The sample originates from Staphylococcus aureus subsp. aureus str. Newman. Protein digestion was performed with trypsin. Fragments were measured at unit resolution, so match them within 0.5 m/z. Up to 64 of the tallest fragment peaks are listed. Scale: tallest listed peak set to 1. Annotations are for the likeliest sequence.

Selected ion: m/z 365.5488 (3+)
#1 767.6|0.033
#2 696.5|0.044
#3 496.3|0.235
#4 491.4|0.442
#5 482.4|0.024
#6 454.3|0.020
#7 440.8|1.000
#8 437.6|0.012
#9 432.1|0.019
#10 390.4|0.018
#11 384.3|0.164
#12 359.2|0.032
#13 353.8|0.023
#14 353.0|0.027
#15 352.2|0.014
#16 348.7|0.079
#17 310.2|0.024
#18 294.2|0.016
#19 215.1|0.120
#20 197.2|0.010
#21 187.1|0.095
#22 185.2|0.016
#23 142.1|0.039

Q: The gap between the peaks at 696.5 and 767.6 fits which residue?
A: That is a gap of 71.1, so it matches alanine (A) (residue mass 71.0).

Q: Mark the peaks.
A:
696.5 y(7)+
348.7 y(7)++
767.6 y(8)+
384.3 y(8)++
440.8 y(9)++
491.4 y(10)++
215.1 b(2)+
482.4 y(10)-H2O++
310.2 b(3)-H2O+
187.1 a(2)+

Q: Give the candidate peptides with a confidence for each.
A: ITIAGGQGHLK
Conf.: 99%

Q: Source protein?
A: Aminotransferase, class V (NWMN_1616, A0A0H3K8Z8), residues 324 to 334.